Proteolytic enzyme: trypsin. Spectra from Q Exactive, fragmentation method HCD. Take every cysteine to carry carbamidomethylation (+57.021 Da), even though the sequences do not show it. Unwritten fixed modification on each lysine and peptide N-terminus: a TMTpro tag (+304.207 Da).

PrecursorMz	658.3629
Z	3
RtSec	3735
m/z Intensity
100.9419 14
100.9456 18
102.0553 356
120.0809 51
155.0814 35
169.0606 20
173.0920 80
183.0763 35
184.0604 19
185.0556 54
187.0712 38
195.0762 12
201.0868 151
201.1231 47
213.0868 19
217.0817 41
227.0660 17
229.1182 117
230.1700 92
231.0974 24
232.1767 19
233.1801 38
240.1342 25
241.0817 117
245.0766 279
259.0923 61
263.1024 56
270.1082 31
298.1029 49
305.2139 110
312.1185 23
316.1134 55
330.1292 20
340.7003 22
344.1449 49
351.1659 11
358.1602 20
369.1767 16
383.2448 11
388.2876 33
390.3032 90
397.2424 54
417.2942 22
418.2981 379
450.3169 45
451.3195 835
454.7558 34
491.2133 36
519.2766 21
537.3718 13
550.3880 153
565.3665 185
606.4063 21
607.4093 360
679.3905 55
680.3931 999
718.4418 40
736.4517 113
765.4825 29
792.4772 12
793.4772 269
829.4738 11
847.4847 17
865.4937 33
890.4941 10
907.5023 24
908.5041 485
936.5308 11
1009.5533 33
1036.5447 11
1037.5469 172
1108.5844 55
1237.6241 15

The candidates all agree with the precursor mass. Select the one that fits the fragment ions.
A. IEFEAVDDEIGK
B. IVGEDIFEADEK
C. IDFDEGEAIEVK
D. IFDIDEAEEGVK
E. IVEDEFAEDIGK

D fits best. Series b and y, matched ions: 4 for A, 2 for B, 4 for C, 14 for D and 9 for E.

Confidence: 99%
Assignments: 102.0553 -> Imm-E; 120.0809 -> Imm-F; 169.0606 -> int EG-H2O; 173.0920 -> int EA-CO; 183.0763 -> int EA-H2O; 187.0712 -> int EG; 201.0868 -> int EA; 201.1231 -> int DI-CO; 217.0817 -> int DE-CO; 227.0660 -> int DE-H2O; 229.1182 -> int DI; 231.0974 -> int EE-CO; 241.0817 -> int EE-H2O; 245.0766 -> int DE; 259.0923 -> int EE; 263.1024 -> int FD; 298.1029 -> int DEA-H2O; 305.2139 -> whole tag; 312.1185 -> int EAE-H2O; 316.1134 -> int DEA; 330.1292 -> int EAE; 344.1449 -> int DID; 358.1602 -> int IDE; 390.3032 -> a1+; 418.2981 -> b1+; 451.3195 -> y1+; 491.2133 -> int FDID; 537.3718 -> a2+; 550.3880 -> y2+; 565.3665 -> b2+; 607.4093 -> y3+; 680.3931 -> b3+; 718.4418 -> y4-H2O+; 736.4517 -> y4+; 765.4825 -> a4+; 793.4772 -> b4+; 847.4847 -> y5-H2O+; 865.4937 -> y5+; 890.4941 -> b5-H2O+; 908.5041 -> b5+; 936.5308 -> y6+; 1009.5533 -> a6+; 1037.5469 -> b6+; 1108.5844 -> b7+; 1237.6241 -> b8+